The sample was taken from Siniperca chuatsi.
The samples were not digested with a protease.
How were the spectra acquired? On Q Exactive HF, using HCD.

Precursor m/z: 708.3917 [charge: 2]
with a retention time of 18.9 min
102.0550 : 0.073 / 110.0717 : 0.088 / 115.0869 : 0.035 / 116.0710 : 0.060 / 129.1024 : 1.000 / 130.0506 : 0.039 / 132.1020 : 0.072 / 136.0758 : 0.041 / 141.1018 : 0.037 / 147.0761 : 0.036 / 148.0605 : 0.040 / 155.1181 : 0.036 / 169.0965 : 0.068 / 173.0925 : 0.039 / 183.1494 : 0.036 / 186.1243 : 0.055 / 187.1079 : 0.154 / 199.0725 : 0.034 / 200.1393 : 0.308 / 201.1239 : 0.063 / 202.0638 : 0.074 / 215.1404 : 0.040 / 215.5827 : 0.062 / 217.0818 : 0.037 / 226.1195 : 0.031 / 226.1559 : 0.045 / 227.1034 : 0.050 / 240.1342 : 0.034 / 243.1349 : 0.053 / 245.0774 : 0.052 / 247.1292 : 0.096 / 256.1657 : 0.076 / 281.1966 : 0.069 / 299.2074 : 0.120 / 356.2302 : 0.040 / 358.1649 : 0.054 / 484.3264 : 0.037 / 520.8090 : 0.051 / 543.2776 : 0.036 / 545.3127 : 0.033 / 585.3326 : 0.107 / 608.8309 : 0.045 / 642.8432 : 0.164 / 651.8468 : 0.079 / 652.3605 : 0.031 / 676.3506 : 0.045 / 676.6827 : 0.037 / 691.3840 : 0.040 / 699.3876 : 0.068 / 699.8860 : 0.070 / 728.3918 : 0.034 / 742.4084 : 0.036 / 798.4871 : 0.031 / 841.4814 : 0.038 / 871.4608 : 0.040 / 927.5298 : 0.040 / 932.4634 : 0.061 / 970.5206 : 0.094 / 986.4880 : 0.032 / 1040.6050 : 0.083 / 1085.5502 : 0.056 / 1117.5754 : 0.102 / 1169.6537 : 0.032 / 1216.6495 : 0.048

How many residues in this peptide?
Number of residues: 13.

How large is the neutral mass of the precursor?
It comes to 1414.769 Da, via (m/z − 1.00728) × 2.

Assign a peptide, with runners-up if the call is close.
AKVGKADKEIEDL
Reliability: 99%

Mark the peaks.
imm(E) = 102.0550 | y1 = 132.1020 | b2 = 200.1393 | y2 = 247.1292 | b3-H2O = 281.1966 | b3 = 299.2074 | b4 = 356.2302 | y3-H2O = 358.1649 | b5 = 484.3264 | b10(2+) = 520.8090 | b11(2+) = 585.3326 | y11(2+) = 608.8309 | b12(2+) = 642.8432 | prec-H2O(2+) = 699.3876 | prec-NH3(2+) = 699.8860 | y6-H2O = 728.3918 | b8 = 798.4871 | b9 = 927.5298 | y8 = 932.4634 | b10 = 1040.6050 | y10 = 1117.5754 | b11 = 1169.6537 | y11 = 1216.6495

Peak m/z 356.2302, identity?
Ion: b4. m/z: 356.2302. Corresponds to the first 4 residues (AKVG), charge 1+.

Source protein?
Troponin I (B9VJM2), residues 80 to 92.

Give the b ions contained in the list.
b2, b3, b4, b5, b8, b9, b10, b11 and b12.